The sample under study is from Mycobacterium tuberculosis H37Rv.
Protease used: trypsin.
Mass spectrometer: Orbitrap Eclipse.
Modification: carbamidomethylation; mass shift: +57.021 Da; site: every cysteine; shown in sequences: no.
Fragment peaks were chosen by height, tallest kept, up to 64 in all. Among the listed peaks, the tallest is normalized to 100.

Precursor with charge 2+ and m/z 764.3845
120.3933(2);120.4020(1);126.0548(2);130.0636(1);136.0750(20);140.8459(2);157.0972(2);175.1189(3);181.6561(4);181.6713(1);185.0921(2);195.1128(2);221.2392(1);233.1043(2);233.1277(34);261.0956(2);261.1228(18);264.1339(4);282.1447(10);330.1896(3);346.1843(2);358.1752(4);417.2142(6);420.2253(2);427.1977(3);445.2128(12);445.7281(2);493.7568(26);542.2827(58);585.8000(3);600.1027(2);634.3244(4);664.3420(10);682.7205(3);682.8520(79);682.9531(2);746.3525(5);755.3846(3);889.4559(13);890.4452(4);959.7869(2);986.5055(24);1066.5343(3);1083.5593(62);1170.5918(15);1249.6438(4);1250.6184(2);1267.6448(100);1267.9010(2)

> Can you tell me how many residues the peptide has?
It contains 13 residues.

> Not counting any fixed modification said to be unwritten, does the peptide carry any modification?
Negative.

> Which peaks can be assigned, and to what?
175.1189 -> y(1) +R; 664.3420 -> y(5); 889.4559 -> y(7) +PQ; 986.5055 -> y(8) +P; 493.7568 -> y(8) 2+; 1083.5593 -> y(9) +P; 542.2827 -> y(9) 2+; 1170.5918 -> y(10) +S; 585.8000 -> y(10) 2+; 1267.6448 -> y(11) +P; 634.3244 -> y(11) 2+; 682.8520 -> y(12) 2+ +P; 261.1228 -> b(2) +YP; 358.1752 -> b(3) +P; 445.2128 -> b(4) +S; 1066.5343 -> y(9)-NH3; 1249.6438 -> y(11)-H2O; 1250.6184 -> y(11)-NH3; 427.1977 -> b(4)-H2O; 233.1277 -> a(2); 417.2142 -> a(4); 755.3846 -> parent-H2O 2+; 157.0972 -> int. PS-CO; 185.0921 -> int. PS; 195.1128 -> int. PP; 264.1339 -> int. PPS-H2O; 282.1447 -> int. PPS; 420.2253 -> int. PPPQ; 136.0750 -> imm(Y)

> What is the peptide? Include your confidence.
YPPSPPPQPTQYR (confidence 99%)

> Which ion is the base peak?
The ion observed at m/z 1267.6448 is y(11). It represents the last 11 residues (PSPPPQPTQYR), charge 1+.